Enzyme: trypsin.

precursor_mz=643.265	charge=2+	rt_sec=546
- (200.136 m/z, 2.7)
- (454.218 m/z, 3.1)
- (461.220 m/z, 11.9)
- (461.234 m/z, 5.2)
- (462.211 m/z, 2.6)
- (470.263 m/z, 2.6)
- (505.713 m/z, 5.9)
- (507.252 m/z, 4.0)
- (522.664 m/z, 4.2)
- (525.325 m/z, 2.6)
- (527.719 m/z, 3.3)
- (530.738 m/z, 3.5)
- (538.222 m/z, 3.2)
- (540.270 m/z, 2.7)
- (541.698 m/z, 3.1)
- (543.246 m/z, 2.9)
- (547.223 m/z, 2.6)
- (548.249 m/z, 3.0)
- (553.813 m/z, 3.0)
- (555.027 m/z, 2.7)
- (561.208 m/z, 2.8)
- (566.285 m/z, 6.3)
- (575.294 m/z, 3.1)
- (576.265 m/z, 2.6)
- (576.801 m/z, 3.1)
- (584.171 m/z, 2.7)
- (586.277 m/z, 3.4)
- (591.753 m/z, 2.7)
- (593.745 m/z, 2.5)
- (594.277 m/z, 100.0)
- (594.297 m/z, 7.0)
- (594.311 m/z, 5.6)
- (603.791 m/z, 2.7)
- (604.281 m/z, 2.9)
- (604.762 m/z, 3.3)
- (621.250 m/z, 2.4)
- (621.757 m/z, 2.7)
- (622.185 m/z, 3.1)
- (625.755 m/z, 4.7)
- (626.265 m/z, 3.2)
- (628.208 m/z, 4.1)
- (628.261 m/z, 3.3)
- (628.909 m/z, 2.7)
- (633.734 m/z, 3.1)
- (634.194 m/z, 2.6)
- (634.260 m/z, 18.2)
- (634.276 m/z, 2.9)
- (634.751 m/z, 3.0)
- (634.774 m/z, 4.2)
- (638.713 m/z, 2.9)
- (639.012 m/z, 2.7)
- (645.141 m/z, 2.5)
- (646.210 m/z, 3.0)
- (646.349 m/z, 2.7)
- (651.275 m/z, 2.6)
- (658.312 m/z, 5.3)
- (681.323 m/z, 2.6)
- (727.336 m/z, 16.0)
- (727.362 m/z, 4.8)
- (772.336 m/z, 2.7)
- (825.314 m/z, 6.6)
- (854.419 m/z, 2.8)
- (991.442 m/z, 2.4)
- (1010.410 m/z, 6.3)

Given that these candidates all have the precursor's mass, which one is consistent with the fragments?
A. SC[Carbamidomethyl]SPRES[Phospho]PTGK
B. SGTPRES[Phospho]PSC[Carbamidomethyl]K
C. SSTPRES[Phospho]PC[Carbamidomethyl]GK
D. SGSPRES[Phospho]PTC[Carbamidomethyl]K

C, namely SSTPRES[Phospho]PC[Carbamidomethyl]GK. How many b and y ions does each candidate match? 1 for A, 0 for B, 7 for C and 1 for D.

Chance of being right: 99%
Peak annotations: 594.277: p-H3PO4 2+ | 634.260: p-H2O 2+ | 727.336: b7-H3PO4 | 461.220: y4 | 825.314: b7 | 1010.410: y8 | 505.713: y8 2+ | 658.312: b6 | 628.208: y5 | 507.252: y9-H3PO4 2+ | 541.698: b9 2+ | 634.751: p-NH3 2+ | 561.208: b10-H2O 2+ | 547.223: y9-H2O 2+